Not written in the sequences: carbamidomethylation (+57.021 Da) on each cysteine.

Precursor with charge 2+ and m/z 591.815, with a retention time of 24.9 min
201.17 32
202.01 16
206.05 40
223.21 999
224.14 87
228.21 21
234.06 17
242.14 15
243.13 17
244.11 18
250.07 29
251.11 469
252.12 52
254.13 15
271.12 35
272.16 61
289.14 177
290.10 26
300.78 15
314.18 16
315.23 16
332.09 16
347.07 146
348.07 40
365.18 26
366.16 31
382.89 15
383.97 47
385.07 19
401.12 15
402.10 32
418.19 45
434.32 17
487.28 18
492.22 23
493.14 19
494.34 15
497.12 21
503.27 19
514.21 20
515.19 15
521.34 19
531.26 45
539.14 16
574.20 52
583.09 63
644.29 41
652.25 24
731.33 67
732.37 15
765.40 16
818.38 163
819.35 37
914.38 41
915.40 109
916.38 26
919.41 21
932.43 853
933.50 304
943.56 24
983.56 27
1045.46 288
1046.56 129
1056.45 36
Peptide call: HINSSLLENR
Est. probability: 0.99
Alternative assignments: -
Bond coverage: 8 of 9
Protein: Uncharacterized protein YydD (yydD, Q45598)
Species: Bacillus subtilis
Interpreted peaks: a2 223.21, b2 251.11, y2-H2O 271.12, y2-NH3 272.16, y2 289.14, b3-H2O 347.07, b3 365.18, y6(2+) 366.16, y3 418.19, y4 531.26, y5 644.29, b6 652.25, y6 731.33, y6+i 732.37, b7 765.40, y7 818.38, y7+i 819.35, y8-H2O 914.38, y8-NH3 915.40, y8-NH3+i 916.38, y8 932.43, y8+i 933.50, y9 1045.46, y9+i 1046.56

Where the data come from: Sample: Bacillus subtilis subsp. subtilis NCIB 3610 = ATCC 6051 = DSM 10. Recorded for this sample: strain: NCIB 3610; material: pellicle biofilm cells; time: 32 h. Protease: trypsin. Which fragmentation method? HCD. Expect fragment mass errors of up to 0.5 m/z.